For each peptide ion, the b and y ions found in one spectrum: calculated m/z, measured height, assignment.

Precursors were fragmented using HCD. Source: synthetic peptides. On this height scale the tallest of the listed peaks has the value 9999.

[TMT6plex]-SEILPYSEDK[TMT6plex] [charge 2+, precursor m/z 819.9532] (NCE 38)
m=317.2022 i=1600 [b1]
m=376.2757 i=5800 [y1]
m=446.2448 i=9999 [b2]
m=484.2503 i=200 [y6++]
m=491.3027 i=1400 [y2]
m=559.3289 i=7900 [b3]
m=620.3453 i=700 [y3]
m=672.4130 i=4899 [b4]
m=707.3773 i=1500 [y4]
m=769.4657 i=300 [b5]
m=870.4406 i=600 [y5]
m=932.5291 i=300 [b6]
m=967.4934 i=5097 [y6]
m=1019.5611 i=100 [b7]
m=1080.5775 i=800 [y7]
m=1193.6615 i=200 [y8]
m=1263.6306 i=300 [b9]

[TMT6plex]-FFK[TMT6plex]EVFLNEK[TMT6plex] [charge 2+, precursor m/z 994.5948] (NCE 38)
m=376.2757 i=9999 [y1]
m=377.2386 i=5000 [b1]
m=505.3183 i=5497 [y2]
m=524.3070 i=3000 [b2]
m=555.3416 i=1500 [b5++]
m=619.3613 i=5497 [y3]
m=628.8758 i=1999 [b6++]
m=685.4178 i=1000 [b7++]
m=732.4453 i=3798 [y4]
m=732.9449 i=1600 [y8++]
m=742.4393 i=800 [b8++]
m=806.4792 i=3401 [y9++]
m=806.9606 i=2700 [b9++]
m=879.5137 i=5800 [y5]
m=881.5649 i=4499 [b3]
m=978.5822 i=3300 [y6]
m=1010.6075 i=8197 [b4]
m=1107.6248 i=2300 [y7]
m=1109.6759 i=4599 [b5]
m=1256.7444 i=3798 [b6]
m=1369.8284 i=1700 [b7]
m=1464.8827 i=500 [y8]
m=1483.8713 i=1100 [b8]
m=1611.9510 i=600 [y9]
m=1612.9139 i=900 [b9]

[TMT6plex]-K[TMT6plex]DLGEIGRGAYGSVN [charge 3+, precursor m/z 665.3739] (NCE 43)
m=133.0608 i=5200 [y1]
m=232.1292 i=900 [y2]
m=294.2177 i=1000 [b1++]
m=351.7312 i=9999 [b2++]
m=408.2732 i=3501 [b3++]
m=436.7839 i=800 [b4++]
m=501.3052 i=3601 [b5++]
m=557.8472 i=1100 [b6++]
m=586.3580 i=1100 [b7++]
m=587.4281 i=900 [b1]
m=664.4086 i=400 [b8++]
m=692.9193 i=200 [b9++]
m=702.4550 i=1500 [b2]
m=728.4378 i=200 [b10++]
m=809.9695 i=200 [b11++]
m=815.5391 i=400 [b3]
m=838.4802 i=500 [b12++]
m=872.5605 i=200 [b4]
m=880.4272 i=200 [y9]
m=881.9962 i=400 [b13++]
m=993.5112 i=400 [y10]
m=1001.6031 i=600 [b5]
m=1114.6873 i=100 [b6]
m=1179.5753 i=300 [y12]
m=1292.6593 i=400 [y13]
m=1407.6863 i=100 [y14]

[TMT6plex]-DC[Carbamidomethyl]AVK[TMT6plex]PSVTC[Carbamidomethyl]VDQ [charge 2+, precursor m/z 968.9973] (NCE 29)
m=147.0764 i=800 [y1]
m=262.1034 i=800 [y2]
m=345.1971 i=4599 [b1]
m=505.2278 i=800 [b2]
m=521.2025 i=500 [y4]
m=565.3256 i=200 [b6++]
m=576.2649 i=1400 [b3]
m=608.8417 i=1899 [b7++]
m=622.2501 i=400 [y5]
m=658.3759 i=3100 [b8++]
m=675.3333 i=1999 [b4]
m=708.8997 i=2700 [b9++]
m=788.9150 i=5000 [b10++]
m=838.4492 i=2800 [b11++]
m=895.9627 i=9999 [b12++]
m=905.4033 i=1400 [y8]
m=1032.5912 i=2500 [b5]
m=1216.6760 i=200 [b7]
m=1262.6613 i=700 [y9]
m=1315.7444 i=300 [b8]
m=1361.7296 i=200 [y10]
m=1416.7921 i=200 [b9]
m=1432.7667 i=100 [y11]
m=1576.8228 i=100 [b10]

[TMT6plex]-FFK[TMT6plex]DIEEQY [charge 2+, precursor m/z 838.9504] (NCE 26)
m=182.0812 i=100 [y1]
m=310.1397 i=300 [y2]
m=377.2386 i=500 [b1]
m=498.7996 i=4699 [b4++]
m=524.3070 i=400 [b2]
m=555.3416 i=1200 [b5++]
m=619.8629 i=2800 [b6++]
m=681.3090 i=300 [y5]
m=684.3842 i=4899 [b7++]
m=748.4135 i=9999 [b8++]
m=881.5649 i=200 [b3]
m=996.5919 i=1100 [b4]
m=1109.6759 i=300 [b5]
m=1153.5939 i=300 [y7]
m=1238.7185 i=800 [b6]
m=1300.6622 i=1100 [y8]
m=1367.7611 i=800 [b7]

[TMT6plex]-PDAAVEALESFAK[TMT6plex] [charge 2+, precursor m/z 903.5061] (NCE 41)
m=327.2230 i=200 [b1]
m=376.2757 i=4799 [y1]
m=442.2499 i=9999 [b2]
m=447.3128 i=2700 [y2]
m=513.2870 i=3899 [b3]
m=584.3242 i=5400 [b4]
m=594.3813 i=1400 [y3]
m=681.4133 i=2600 [y4]
m=683.3926 i=3100 [b5]
m=810.4559 i=1100 [y5]
m=812.4351 i=3601 [b6]
m=883.4723 i=2900 [b7]
m=923.5400 i=800 [y6]
m=994.5771 i=900 [y7]
m=996.5563 i=1100 [b8]
m=1123.6196 i=700 [y8]
m=1125.5989 i=1000 [b9]
m=1212.6310 i=400 [b10]
m=1222.6881 i=400 [y9]
m=1293.7252 i=200 [y10]
m=1364.7623 i=400 [y11]

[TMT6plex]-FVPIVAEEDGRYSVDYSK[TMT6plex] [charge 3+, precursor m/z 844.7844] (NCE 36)
m=376.2757 i=7001 [y1]
m=377.2386 i=9999 [b1]
m=463.3078 i=2500 [y2]
m=476.3070 i=9501 [b2]
m=623.8351 i=500 [y8++]
m=626.3711 i=7001 [y3]
m=652.3458 i=9501 [y9++]
m=686.4438 i=2500 [b4]
m=709.8593 i=1000 [y10++]
m=721.8957 i=1500 [b11++]
m=741.3980 i=1999 [y4]
m=774.3806 i=1500 [y11++]
m=785.5123 i=1500 [b5]
m=840.4664 i=1500 [y5]
m=874.4205 i=1000 [y13++]
m=923.9547 i=1000 [y14++]
m=927.4985 i=1500 [y6]
m=953.9910 i=3000 [b15++]
m=980.4967 i=500 [y15++]
m=985.5920 i=1000 [b7]
m=1029.0231 i=9999 [y16++]
m=1035.5227 i=500 [b16++]
m=1078.5573 i=3000 [y17++]
m=1079.0387 i=1999 [b17++]
m=1090.5618 i=2500 [y7]
m=1229.6615 i=2500 [b9]
m=1303.6843 i=1000 [y9]

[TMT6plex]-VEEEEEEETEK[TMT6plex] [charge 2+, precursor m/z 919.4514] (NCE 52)
m=329.2386 i=9999 [b1]
m=376.2757 i=3000 [y1]
m=458.2812 i=7402 [b2]
m=505.3183 i=600 [y2]
m=587.3238 i=3100 [b3]
m=606.3660 i=400 [y3]
m=716.3664 i=1899 [b4]
m=735.4086 i=100 [y4]
m=845.4090 i=1000 [b5]
m=974.4516 i=300 [b6]
m=1103.4941 i=200 [b7]

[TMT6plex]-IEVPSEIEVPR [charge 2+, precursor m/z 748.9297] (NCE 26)
m=175.1190 i=2199 [y1]
m=272.1717 i=3000 [y2]
m=343.2543 i=5600 [b1]
m=371.2401 i=7499 [y3]
m=472.2969 i=8398 [b2]
m=500.2827 i=500 [y4]
m=513.2849 i=300 [y9++]
m=571.3653 i=9999 [b3]
m=613.3668 i=4699 [y5]
m=755.4501 i=600 [b5]
m=829.4414 i=500 [y7]
m=884.4927 i=5800 [b6]
m=926.4942 i=9999 [y8]
m=997.5767 i=1200 [b7]
m=1025.5626 i=6498 [y9]
m=1126.6193 i=7099 [b8]
m=1154.6052 i=5898 [y10]
m=1225.6877 i=3701 [b9]
m=1322.7405 i=700 [b10]

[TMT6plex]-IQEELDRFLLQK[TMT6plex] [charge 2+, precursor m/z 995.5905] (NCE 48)
m=343.2543 i=9999 [b1]
m=376.2757 i=6298 [y1]
m=471.3128 i=6801 [b2]
m=504.3343 i=3100 [y2]
m=517.3396 i=900 [y6++]
m=557.3087 i=700 [b7++]
m=600.3555 i=6401 [b3]
m=617.4184 i=2400 [y3]
m=729.3980 i=6401 [b4]
m=842.4821 i=1500 [b5]
m=877.5709 i=1200 [y5]
m=957.5090 i=4799 [b6]
m=1033.6720 i=1200 [y6]
m=1113.6101 i=500 [b7]

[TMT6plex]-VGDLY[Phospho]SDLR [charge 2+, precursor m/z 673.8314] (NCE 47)
m=175.1190 i=5200 [y1]
m=288.2030 i=9999 [y2]
m=329.2386 i=1300 [b1]
m=386.2601 i=600 [b2]
m=403.2299 i=200 [y3]
m=501.2870 i=4299 [b3]
m=614.3711 i=1300 [b4]
m=846.3757 i=400 [y6]
m=857.4008 i=200 [b5]
m=1018.4241 i=100 [y8]
m=1059.4597 i=200 [b7]